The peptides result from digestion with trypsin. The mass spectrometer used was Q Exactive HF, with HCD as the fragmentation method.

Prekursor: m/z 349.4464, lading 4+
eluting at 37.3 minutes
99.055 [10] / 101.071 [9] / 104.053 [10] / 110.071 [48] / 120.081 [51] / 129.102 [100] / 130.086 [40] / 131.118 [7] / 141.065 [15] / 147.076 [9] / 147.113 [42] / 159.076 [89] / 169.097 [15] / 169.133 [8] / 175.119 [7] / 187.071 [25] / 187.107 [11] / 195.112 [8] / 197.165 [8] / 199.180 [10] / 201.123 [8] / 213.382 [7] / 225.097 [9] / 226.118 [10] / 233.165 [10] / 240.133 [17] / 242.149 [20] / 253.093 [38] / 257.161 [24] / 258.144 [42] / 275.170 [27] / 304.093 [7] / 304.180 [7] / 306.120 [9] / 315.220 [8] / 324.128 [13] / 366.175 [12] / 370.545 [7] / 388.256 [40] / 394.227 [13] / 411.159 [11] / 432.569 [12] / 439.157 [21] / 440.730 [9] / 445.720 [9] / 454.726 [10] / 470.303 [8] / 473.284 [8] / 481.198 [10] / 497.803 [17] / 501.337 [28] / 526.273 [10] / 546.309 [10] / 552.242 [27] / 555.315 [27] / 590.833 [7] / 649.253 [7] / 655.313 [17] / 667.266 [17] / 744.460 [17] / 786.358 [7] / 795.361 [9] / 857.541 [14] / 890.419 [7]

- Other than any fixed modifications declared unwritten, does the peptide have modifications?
  No.

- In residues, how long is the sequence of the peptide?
  Number of residues: 12.

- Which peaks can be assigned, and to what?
  147.113 y1 +K; 275.170 y2 +Q; 388.256 y3 +I; 501.337 y4 +L; 315.220 y5++ +K; 744.460 y6 +D; 857.541 y7 +I; 497.803 y8++ +H; 555.315 y9++ +D; 370.545 y9+++; 590.833 y10++ +A; 394.227 y10+++; 432.569 y11+++ +D; 129.102 y1-H2O; 130.086 y1-NH3; 257.161 y2-H2O; 546.309 y9-H2O++; 187.107 a2; 258.144 a3; 324.128 int(ADH); 366.175 int(DHI); 439.157 int(DADH); 481.198 int(DHID); 101.071 immonium Q; 110.071 immonium H

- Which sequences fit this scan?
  {"VDADHIDKLIQK": "99%"}

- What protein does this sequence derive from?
  Molecular chaperone HtpG (SAMN05192540_0155, A0A1H4J7Y4, Maribacter dokdonensis), residues 484 to 495; the same sequence is also encoded elsewhere (other genes: 2).

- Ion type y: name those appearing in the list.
  y1, y2, y3, y4, y5, y6, y7, y8, y9, y10 and y11.

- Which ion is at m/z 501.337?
  At m/z 501.337 the ion is y4, which denotes the last 4 residues (LIQK), charge 1+.